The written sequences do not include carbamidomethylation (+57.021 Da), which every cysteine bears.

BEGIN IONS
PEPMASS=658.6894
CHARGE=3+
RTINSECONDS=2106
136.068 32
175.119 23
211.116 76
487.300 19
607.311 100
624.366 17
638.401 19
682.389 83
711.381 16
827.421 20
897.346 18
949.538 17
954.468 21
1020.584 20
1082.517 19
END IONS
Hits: {"RPVSIEPLGAQDSHAIQR": "90%"}
Formula: C84H140N28O27; Calculated mass: 1973.0443 Da; Explained intensity: 47%; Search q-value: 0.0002; From protein: Acetyltransferase, GNAT family (BruAb1_2125, Q57AB3); Position in protein: 12-29; Protein's organism: Brucella abortus; Neutral mass: 1973.046 Da; Order taken from the database: R1-E6, P7-L8, Q11-D12, A15-Q17
Labelled peaks:
mz,ion
175.119,y1
487.300,y4
624.366,y5
682.389,b6
711.381,y6
949.538,b9
954.468,y8
1020.584,b10
1082.517,y10

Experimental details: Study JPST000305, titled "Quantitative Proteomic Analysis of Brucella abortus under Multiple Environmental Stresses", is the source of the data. Sample: Brucella abortus. The sample: strain: 104-M; material: cells. Enzyme: trypsin. Note that the instrument was Q Exactive.